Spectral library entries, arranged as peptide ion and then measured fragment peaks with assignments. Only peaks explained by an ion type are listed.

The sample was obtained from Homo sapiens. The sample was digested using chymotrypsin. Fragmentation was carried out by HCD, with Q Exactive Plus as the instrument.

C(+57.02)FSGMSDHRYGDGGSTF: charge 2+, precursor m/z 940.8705
(120.081,91) [imm F]  (133.043,185) [a1]  (166.086,80) [y1]
(267.133,146) [y2]  (280.111,999) [a2]  (308.106,380) [b2]
(377.126,54) [b3-H2O]  (395.138,241) [b3]  (434.149,110) [b4-H2O]
(452.159,117) [b4]  (468.208,48) [y5]  (583.199,57) [b5]
(698.263,56) [b12-H2O++]  (698.760,68) [b12-NH3++]  (707.268,273) [b12++]
(735.780,72) [b13++]  (743.804,85) [y14++]  (764.290,176) [b14++]
(778.315,79) [y15-H2O++]  (787.319,281) [y15++]  (798.798,147) [b15-H2O++]
(803.315,90) [y8]  (807.805,217) [b15++]  (849.323,221) [b16-H2O++]
(858.328,143) [b16++]  (860.852,94) [y16++]  (922.314,79) [b8]
(931.859,355) [parent-H2O++]  (932.359,591) [parent-NH3++]  (959.420,225) [y9]
(1078.421,146) [b9]  (1096.479,532) [y10]  (1211.505,133) [y11]
(1241.471,55) [b10]  (1298.536,321) [y12]  (1413.533,125) [b12]
(1429.579,93) [y13]  (1486.603,183) [y14]  (1573.632,329) [y15]
Certainty: high